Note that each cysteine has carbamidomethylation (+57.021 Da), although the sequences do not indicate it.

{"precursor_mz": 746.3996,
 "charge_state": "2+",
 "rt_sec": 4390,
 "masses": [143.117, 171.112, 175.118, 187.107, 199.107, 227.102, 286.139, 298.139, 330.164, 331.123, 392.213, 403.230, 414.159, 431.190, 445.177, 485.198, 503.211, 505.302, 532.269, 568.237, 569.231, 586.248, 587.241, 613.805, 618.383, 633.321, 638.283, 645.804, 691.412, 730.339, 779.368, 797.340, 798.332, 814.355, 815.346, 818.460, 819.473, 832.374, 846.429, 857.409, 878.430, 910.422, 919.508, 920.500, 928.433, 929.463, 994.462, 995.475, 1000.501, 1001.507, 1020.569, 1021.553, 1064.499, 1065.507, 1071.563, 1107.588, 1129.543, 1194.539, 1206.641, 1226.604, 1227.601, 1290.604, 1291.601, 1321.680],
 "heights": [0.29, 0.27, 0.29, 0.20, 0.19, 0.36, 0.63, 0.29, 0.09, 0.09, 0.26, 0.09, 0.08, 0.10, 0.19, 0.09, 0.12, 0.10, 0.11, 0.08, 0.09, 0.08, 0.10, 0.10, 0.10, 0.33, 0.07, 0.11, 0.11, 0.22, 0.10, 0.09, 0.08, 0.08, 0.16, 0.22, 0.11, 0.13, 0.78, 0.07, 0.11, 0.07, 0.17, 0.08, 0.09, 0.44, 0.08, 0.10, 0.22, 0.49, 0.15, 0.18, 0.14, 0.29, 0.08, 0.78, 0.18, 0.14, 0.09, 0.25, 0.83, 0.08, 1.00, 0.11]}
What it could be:
  GIDVSTTAELISASK, 0.99
Mass error: +1.2 ppm
Matched intensity: 22%
Backbone bonds with an ion: 8 of 14
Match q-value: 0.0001
Species: Staphylococcus aureus
Peptide ends: one end was not made by the enzyme
Order taken from the database: G1-I2, S5-T6, A8-E9, S12-K15
Ion assignments: 143.117 -> a2, 171.112 -> b2, 286.139 -> b3, 392.213 -> y4, 505.302 -> y5, 618.383 -> y6, 818.460 -> y8, 919.508 -> y9, 1107.588 -> y11, 1321.680 -> y13

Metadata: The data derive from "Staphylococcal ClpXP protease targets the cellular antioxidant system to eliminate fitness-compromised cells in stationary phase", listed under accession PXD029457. Organism: Staphylococcus aureus. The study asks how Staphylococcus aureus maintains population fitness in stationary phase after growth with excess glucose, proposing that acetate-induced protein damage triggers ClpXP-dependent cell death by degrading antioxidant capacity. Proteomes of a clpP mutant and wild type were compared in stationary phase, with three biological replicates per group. Proteolysis was carried out with trypsin. Acquisition instrument: Orbitrap Fusion Lumos.